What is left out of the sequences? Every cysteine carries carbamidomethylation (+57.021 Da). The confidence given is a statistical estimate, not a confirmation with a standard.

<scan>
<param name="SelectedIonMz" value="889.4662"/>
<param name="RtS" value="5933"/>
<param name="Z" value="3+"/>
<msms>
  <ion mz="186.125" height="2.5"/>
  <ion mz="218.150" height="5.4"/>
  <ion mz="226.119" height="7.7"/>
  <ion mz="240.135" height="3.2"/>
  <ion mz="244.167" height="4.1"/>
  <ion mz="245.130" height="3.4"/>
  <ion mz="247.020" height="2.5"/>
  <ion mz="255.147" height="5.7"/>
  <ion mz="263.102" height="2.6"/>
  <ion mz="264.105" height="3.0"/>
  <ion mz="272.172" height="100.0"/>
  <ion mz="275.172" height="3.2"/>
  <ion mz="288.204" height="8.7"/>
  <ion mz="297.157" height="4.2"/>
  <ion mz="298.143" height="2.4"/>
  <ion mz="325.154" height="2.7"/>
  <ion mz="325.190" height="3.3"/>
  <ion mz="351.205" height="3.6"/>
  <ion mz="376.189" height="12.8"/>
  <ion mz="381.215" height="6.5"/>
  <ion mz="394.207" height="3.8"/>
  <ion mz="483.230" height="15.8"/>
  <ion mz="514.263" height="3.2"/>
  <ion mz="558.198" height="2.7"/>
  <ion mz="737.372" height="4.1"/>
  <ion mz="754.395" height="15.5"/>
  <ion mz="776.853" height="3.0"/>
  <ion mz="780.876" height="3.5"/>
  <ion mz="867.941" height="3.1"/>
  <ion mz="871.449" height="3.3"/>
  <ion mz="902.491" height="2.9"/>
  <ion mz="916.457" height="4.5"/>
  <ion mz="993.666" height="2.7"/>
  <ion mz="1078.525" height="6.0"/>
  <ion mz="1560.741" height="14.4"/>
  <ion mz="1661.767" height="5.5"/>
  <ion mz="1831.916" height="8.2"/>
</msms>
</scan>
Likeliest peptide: APQPAVGLTPPSSAPAAAAAADPNRDPR
ID confidence: 60%
Identified fragments:
272.172	y2
754.395	y6
867.941	y18²⁺
1831.916	y19
916.457	y19²⁺
297.157	b3
394.207	b4
255.147	y2-NH3
737.372	y6-NH3
226.119	int PQ
240.135	int APA
325.190	int PAVG
483.230	int DPNR

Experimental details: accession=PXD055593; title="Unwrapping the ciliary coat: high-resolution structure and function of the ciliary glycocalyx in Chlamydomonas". Sample source (organism): Chlamydomonas reinhardtii. Conditions of this sample: strain: M32; genotype: wild type; material: isolated cilia. Proteins were proteolysed with trypsin. Spectra were recorded on Q Exactive HF using HCD fragmentation.